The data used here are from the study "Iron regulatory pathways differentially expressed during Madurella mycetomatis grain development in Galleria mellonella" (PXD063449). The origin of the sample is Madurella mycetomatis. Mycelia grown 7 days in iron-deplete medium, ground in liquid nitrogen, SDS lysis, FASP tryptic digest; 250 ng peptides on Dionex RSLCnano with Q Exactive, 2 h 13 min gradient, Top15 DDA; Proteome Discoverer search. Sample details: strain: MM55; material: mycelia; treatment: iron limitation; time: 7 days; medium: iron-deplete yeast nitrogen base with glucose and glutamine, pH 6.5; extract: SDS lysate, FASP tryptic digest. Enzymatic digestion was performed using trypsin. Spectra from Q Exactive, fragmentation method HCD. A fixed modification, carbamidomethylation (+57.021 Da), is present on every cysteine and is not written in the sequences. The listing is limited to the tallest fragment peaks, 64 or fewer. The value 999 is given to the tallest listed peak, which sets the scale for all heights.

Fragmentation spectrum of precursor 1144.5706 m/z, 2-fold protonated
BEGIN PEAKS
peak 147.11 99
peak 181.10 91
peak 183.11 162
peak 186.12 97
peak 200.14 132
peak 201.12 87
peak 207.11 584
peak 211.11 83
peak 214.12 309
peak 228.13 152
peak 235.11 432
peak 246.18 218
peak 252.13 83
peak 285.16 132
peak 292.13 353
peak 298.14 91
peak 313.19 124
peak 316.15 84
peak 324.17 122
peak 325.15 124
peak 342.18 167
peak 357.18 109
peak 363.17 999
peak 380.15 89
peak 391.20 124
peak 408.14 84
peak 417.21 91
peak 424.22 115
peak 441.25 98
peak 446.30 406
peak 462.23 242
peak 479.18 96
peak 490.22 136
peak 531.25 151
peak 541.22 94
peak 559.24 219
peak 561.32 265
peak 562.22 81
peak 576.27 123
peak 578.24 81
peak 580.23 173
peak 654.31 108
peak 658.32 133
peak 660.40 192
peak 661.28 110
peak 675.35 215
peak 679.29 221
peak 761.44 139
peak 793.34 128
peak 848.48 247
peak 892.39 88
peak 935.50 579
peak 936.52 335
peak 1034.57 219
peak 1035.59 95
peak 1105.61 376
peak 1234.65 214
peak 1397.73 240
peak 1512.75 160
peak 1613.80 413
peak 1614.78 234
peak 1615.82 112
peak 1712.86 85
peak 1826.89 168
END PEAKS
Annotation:
y1 +K	147.11
y2 +V	246.18
y4 +SI	446.30
y5 +D	561.32
y6 +V	660.40
y7 +T	761.44
y8 +S	848.48
y9 +S	935.50
y10 +V	1034.57
y11 +A	1105.61
y12 +E	1234.65
y13 +Y	1397.73
y14 +D	1512.75
y15 +T	1613.80
y16 +V	1712.86
y17 +N	1826.89
b2 +AY	235.11
b3 +Q	363.17
b4 +V	462.23
b5 +N	576.27
b6 +V	675.35
b5-NH3	559.24
b6-NH3	658.32
a2	207.11
internal VT-H2O	183.11
internal VN-CO	186.12
internal QV-CO	200.14
internal VT	201.12
internal VN	214.12
internal QV	228.13
internal YQ	292.13
internal VTD-H2O	298.14
internal VNV	313.19
internal VTD	316.15
internal QVN	342.18
internal TDY	380.15
internal YQV	391.20
internal DYE	408.14
internal QVNV	441.25
internal DYEA	479.18
Best candidate: AYQVNVTDYEAVSSTVDSIVK, 0.99
Formula: C100H158N24O37
Calculated mass: 2287.1220 Da
Mass error: +2.0 ppm
Intensity explained: 75%
Bonds covered: 18 of 20
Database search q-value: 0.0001
From protein: Sorbose reductase SOU1 (MMYC01_209145, A0A175VQK4)
Species: Madurella mycetomatis
Neutral mass: 2287.127 Da
Residues whose order the peaks leave open: A1-Y2, S18-I19